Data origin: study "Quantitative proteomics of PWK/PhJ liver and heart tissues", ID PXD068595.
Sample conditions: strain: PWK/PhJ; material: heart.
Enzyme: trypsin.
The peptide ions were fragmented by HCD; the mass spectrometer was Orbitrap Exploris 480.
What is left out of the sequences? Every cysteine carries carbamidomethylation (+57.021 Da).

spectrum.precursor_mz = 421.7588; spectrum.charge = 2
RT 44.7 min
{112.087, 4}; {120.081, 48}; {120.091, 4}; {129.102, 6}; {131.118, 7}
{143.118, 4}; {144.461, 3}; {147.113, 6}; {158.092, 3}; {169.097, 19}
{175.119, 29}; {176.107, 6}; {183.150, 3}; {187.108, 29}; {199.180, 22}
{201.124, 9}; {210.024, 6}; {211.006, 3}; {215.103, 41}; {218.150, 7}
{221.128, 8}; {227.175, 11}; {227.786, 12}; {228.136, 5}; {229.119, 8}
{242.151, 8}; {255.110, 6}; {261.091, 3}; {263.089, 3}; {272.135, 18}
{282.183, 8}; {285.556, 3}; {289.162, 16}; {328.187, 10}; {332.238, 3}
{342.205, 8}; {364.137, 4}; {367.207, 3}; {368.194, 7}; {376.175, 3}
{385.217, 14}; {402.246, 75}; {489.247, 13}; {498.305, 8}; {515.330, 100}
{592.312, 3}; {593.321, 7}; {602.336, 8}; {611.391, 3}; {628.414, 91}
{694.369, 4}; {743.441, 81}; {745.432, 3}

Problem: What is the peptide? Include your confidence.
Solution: VDIILNR
Confidence: 99%

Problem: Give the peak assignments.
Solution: 112.087 is immonium R-NH3 | 158.092 is y1-NH3 | 175.119 is y1 | 187.108 is a2 | 199.180 is int. II-CO | 201.124 is int. DI-CO | 215.103 is b2 | 227.175 is int. II | 228.136 is int. LN | 229.119 is int. DI | 272.135 is y2-NH3 | 289.162 is y2 | 328.187 is b3 | 342.205 is int. DII | 385.217 is y3-NH3 | 402.246 is y3 | 498.305 is y4-NH3 | 515.330 is y4 | 611.391 is y5-NH3 | 628.414 is y5 | 743.441 is y6

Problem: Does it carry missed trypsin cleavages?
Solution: Missed sites: 0.

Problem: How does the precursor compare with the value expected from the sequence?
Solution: Computed m/z 421.7584, giving +1.1 ppm error.

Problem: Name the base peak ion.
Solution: Identity of m/z 515.330: y4 - the last 4 residues (ILNR), charge 1+.

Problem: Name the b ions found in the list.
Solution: b2 and b3.